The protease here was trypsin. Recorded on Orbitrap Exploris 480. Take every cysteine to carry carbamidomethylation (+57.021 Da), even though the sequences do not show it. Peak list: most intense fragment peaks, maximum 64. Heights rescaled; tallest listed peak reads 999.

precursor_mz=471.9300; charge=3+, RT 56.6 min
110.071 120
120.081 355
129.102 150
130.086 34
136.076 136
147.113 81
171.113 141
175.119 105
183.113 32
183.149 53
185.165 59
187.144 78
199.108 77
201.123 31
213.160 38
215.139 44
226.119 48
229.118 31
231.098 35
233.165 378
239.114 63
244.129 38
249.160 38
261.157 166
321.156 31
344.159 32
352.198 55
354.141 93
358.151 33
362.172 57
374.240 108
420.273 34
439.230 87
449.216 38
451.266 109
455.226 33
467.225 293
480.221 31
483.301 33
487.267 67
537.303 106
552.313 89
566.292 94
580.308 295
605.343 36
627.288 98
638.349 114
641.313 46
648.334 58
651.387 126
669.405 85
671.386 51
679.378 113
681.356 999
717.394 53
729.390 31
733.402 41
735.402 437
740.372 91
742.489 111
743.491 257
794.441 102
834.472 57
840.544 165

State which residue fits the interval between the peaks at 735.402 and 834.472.
They sit 99.070 apart, and that matches valine (V) (residue mass 99.068).

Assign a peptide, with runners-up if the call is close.
LDTHLVPTYLNK (99%)

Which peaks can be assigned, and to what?
147.11 (y1+), 261.16 (y2+), 374.24 (y3+), 537.30 (y4+), 638.35 (y5+), 735.40 (y6+), 834.47 (y7+), 229.12 (b2+), 467.23 (b4+), 580.31 (b5+), 679.38 (b6+), 129.10 (y1-H2O+), 130.09 (y1-NH3+), 244.13 (y2-NH3+), 717.39 (y6-H2O+), 449.22 (b4-H2O+), 201.12 (a2+), 439.23 (a4+), 552.31 (a5+), 651.39 (a6+), 344.16 (internal-PTY-H2O), 352.20 (internal-THL), 354.14 (internal-DTH), 362.17 (internal-PTY), 451.27 (internal-THLV), 110.07 (immonium H), 136.08 (immonium Y)